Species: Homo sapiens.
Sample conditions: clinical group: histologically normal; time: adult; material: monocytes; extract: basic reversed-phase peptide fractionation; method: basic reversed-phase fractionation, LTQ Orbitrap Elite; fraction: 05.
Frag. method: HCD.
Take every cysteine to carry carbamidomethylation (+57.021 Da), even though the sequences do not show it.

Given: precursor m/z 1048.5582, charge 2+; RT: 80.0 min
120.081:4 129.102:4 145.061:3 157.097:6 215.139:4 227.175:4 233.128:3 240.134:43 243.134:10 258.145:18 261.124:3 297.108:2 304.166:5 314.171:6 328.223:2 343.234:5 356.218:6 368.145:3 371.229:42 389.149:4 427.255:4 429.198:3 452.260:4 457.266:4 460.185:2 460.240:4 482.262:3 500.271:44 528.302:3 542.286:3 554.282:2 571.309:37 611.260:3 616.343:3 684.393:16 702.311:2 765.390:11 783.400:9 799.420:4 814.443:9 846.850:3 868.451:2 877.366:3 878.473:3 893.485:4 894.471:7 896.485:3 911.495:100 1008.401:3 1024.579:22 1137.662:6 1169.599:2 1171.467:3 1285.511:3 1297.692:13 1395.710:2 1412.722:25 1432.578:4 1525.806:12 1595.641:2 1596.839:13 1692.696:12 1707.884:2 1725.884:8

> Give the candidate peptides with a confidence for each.
- [+43.0058]-TLLEALDCILPPTRPTDK 0.99

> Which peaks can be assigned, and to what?
  129.10 y1-H2O
  145.06 b1
  215.14 internal-LE-CO
  227.18 internal-LL
  240.13 b2-H2O
  243.13 internal-LE
  258.15 b2
  314.17 internal-LEA
  343.23 a3
  356.22 internal-LLE
  371.23 b3
  389.15 internal-LDC
  427.26 internal-LLEA
  429.20 internal-EALD
  452.26 internal-PPTR
  460.19 internal-ALDC
  460.24 y4
  482.26 b4-H2O
  500.27 b4
  571.31 b5
  616.34 y5
  684.39 b6
  799.42 b7
  814.44 y7
  893.49 y8-H2O
  894.47 y8-NH3
  911.50 y8
  1024.58 y9
  1137.66 y10
  1297.69 y11
  1412.72 y12
  1525.81 y13
  1596.84 y14
  1707.88 y15-H2O
  1725.88 y15

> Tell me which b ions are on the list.
b1, b2, b3, b4, b5, b6 and b7.

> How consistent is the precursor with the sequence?
The calculated m/z equals 1048.5564; accordingly, the error equals +1.7 ppm.

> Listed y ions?
y4, y5, y7, y8, y9, y10, y11, y12, y13, y14 and y15.